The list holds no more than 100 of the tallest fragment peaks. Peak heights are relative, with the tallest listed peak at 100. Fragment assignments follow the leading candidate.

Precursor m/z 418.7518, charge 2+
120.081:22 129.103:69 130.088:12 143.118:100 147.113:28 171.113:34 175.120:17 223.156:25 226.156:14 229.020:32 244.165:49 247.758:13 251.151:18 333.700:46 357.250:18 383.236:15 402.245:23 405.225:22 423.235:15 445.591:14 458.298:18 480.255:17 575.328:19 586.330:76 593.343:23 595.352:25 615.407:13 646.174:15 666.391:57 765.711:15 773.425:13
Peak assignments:
y1 +K 147.113
y2 +P 244.165
y3 +L 357.250
y4 +T 458.298
y5 +H 595.352
y6 +A 666.391
y6++ 333.700
y7++ +V 383.236
b2 +AV 171.113
b5 +AHT 480.255
b6 +L 593.343
y1-H2O 129.103
y1-NH3 130.088
y2-H2O 226.156
b6-H2O 575.328
a2 143.118
internal-AHTL 423.235
Proposed sequence: AVAHTLPK
Conf.: 99%
Elemental formula: C38H65N11O10
Mass error: -3.0 ppm
Share of listed intensity explained: 64%
Protein's organism: Homo sapiens
Measured neutral mass: 835.489 Da

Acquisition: organism=Homo sapiens. Conditions of this sample: material: frontal cortex; clinical group: Alzheimer's disease. Cleaved with trypsin. MS/MS on Orbitrap Eclipse, fragmentation by HCD.